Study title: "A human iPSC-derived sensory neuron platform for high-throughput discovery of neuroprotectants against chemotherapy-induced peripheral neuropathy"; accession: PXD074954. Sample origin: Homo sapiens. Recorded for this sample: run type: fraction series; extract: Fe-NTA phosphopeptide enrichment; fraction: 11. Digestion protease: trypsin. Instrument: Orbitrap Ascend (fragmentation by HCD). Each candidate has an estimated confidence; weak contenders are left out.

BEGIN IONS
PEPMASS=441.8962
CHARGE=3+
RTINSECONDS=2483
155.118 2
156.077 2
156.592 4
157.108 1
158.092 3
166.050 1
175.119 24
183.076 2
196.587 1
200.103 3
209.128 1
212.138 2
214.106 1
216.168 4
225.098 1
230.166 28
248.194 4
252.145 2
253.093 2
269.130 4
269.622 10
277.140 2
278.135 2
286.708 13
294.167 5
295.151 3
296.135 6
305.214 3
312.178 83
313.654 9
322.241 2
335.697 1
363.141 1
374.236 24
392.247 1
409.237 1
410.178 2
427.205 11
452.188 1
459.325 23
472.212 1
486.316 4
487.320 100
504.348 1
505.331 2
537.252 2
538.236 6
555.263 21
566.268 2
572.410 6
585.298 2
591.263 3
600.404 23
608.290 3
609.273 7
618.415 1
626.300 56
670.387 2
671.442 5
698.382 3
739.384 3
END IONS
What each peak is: 175.119 y1 +R, 312.178 y2 +H, 156.592 y2++, 427.205 y3 +D, 214.106 y3++, 555.263 y4 +Q, 278.135 y4++, 626.300 y5 +A, 313.654 y5++, 739.384 y6 +I, 472.212 b1 +(+304.21)-S(+79.97), 585.298 b2 +L, 698.382 b3 +I, 157.108 y1-H2O, 158.092 y1-NH3, 294.167 y2-H2O, 295.151 y2-NH3, 410.178 y3-NH3, 537.252 y4-H2O, 538.236 y4-NH3, 269.130 y4-H2O++, 269.622 y4-NH3++, 608.290 y5-H2O, 609.273 y5-NH3, 487.320 b2-H3PO4, 600.404 b3-H3PO4, 671.442 b4-H3PO4, 670.387 a3, 409.237 prec-H3PO4+++, 200.103 internal AQ, 225.098 internal DH-CO, 253.093 internal DH, 452.188 internal AQDH, 305.214 tag ion
Proposed sequence: (+304.21)-S(+79.97)LIAQDHR
ID confidence: almost certain
Calculated mass: 1322.6669 Da
Precursor error: -0.1 ppm
Share of listed intensity explained: 74%
Bonds covered: 7 of 7
Protein: Rho guanine nucleotide exchange factor 10 (ARHGEF10, O15013)
Residues: 379-386
Organism: Homo sapiens
Measured neutral mass: 1322.667 Da